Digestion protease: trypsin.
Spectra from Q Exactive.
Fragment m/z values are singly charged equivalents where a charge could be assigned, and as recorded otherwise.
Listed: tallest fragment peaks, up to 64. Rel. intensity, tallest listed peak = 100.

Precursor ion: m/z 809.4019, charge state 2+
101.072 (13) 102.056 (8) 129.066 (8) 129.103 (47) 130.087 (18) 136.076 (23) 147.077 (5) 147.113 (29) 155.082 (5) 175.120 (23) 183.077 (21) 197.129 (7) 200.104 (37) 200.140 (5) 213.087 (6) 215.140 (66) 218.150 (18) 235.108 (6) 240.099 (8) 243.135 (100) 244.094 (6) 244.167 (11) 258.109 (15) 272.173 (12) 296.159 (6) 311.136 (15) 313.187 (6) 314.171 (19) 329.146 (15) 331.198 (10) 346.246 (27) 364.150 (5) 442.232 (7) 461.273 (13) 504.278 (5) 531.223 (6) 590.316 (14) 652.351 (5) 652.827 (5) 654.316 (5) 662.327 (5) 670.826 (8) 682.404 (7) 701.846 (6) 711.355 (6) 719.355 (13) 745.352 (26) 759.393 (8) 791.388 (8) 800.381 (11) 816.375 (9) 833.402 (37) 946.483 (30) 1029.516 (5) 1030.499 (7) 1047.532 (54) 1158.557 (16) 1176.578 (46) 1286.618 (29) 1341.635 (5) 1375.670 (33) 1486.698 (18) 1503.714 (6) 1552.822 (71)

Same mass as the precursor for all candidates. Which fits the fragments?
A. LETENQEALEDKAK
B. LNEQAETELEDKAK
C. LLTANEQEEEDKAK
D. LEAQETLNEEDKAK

The answer is D. Count the b and y ions that match: 7 for A, 5 for B, 6 for C and 15 for D.

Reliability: 99%
Annotation: 101.072 immonium Q | 102.056 immonium E | 129.103 y1-H2O | 130.087 y1-NH3 | 147.113 y1 | 200.104 AQ internal | 200.140 y2-H2O | 215.140 a2 | 218.150 y2 | 240.099 QE-H2O internal | 243.135 b2 | 244.094 NE internal | 258.109 QE internal | 296.159 b3-H2O | 311.136 EAQ-H2O internal | 314.171 b3 | 329.146 EAQ internal | 346.246 y3 | 442.232 b4 | 461.273 y4 | 590.316 y5 | 652.827 y11++ | 654.316 b6-H2O | 719.355 y6 | 816.375 y7-NH3 | 833.402 y7 | 946.483 y8 | 1029.516 y9-H2O | 1030.499 y9-NH3 | 1047.532 y9 | 1158.557 y10-H2O | 1176.578 y10 | 1286.618 y11-H2O | 1375.670 y12 | 1486.698 y13-H2O